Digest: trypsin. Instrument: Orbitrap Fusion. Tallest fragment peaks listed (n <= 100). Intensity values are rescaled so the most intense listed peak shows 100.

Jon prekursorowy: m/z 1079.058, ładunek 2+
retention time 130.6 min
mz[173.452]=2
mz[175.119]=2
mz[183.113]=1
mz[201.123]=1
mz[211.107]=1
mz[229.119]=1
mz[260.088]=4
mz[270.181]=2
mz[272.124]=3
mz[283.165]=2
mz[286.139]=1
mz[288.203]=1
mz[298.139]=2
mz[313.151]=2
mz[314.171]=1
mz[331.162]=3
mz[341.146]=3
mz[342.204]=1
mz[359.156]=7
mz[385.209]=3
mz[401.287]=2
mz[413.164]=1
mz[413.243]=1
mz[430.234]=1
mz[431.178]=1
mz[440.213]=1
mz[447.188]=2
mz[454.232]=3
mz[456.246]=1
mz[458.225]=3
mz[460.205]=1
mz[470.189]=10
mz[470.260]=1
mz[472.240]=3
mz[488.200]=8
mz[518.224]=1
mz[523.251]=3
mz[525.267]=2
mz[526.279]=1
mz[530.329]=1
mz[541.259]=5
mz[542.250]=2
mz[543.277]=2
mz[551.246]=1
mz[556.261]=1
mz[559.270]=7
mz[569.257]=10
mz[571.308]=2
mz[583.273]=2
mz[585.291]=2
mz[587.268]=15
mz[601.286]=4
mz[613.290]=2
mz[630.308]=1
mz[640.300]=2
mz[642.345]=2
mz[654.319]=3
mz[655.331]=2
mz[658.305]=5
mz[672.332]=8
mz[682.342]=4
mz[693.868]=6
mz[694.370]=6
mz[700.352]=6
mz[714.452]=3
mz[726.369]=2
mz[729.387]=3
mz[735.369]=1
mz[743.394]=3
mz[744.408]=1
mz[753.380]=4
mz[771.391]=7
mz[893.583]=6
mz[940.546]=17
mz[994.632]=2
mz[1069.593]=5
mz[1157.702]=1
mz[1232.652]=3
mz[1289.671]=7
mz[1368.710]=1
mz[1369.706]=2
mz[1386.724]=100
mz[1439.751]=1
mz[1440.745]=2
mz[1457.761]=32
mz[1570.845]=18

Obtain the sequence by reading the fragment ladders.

The precursor is at m/z 1079.058, its charge is 2+, and its neutral mass is 2156.101 Da.

y ladder, read from the C-terminal end, beginning with water plus a proton (19.018):
y1 175.119: +156.101 = R
y2 288.203: +113.084 = L/I
y3 401.287: +113.084 = L/I
y4 530.329: +129.042 = E
y6 714.452: +184.123 = a mass that would fit A + L/I
y8 940.546: +226.094 = a mass that would fit E + P
y9 1069.593: +129.047 = E
y10 1232.652: +163.059 = Y
y11 1289.671: +57.019 = G
y12 1386.724: +97.053 = P
y13 1457.761: +71.037 = A
y14 1570.845: +113.084 = L/I
From: last y ion; to: whole peptide (MH+); difference: 586.26 = a gap (residues unknown)

b series, read from the N-terminus, starting from a proton (1.007):
b2 229.119: +228.112 = a mass that would fit D + L/I, or E + V, or M + P
b4 431.178: +202.059 = a mass that would fit A + M, or C + V, or D + S
b5 488.200: +57.022 = G
b6 587.268: +99.068 = V
b7 700.352: +113.084 = L/I
b8 771.391: +71.039 = A

Sequence with mass gaps: [228.112 Da][202.059 Da]GVLAPGYE[226.094 Da][184.123 Da]ELLR. L is written for L/I.

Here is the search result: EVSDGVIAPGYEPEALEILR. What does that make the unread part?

EV accounts for the 228.112 gap (calc. 228.111).
SD accounts for the 202.059 gap (calc. 202.059).
PE accounts for the 226.094 gap (calc. 226.095).
AL accounts for the 184.123 gap (calc. 184.121).
The peptide's calculated mass is 2156.100 Da.

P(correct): 0.99
Ion assignments: 1386.724: y12+, 1457.761: y13+, 1570.845: y14+, 940.546: y8+, 587.268: b6+, 470.189: b5-H2O+, 569.257: b6-H2O+, 488.200: b5+, 771.391: b8+, 359.156: int VSDG, 559.270: a6+, 1289.671: y11+, 700.352: b7+, 694.370: y12++ iso1, 693.868: y12++, 1069.593: y9+, 682.342: b7-H2O+, 753.380: b8-H2O+, 260.088: int SDG, 272.124: int DGV, 385.209: int DGVI, 714.452: y6+, 729.387: y13++, 743.394: a8+, 1232.652: y10+, 401.287: y3+, 447.188: int PGYE, 298.139: b3-H2O+, 1440.745: y13-NH3+, 1369.706: y12-NH3+, 270.181: int GVI, 175.119: y1+, 530.329: y4+, 1439.751: y13-H2O+, 201.123: a2+, 314.171: int EAL, 1368.710: y12-H2O+, 288.203: y2+, 229.119: b2+, 413.164: b4-H2O+, 431.178: b4+, 460.205: a5+, 211.107: b2-H2O+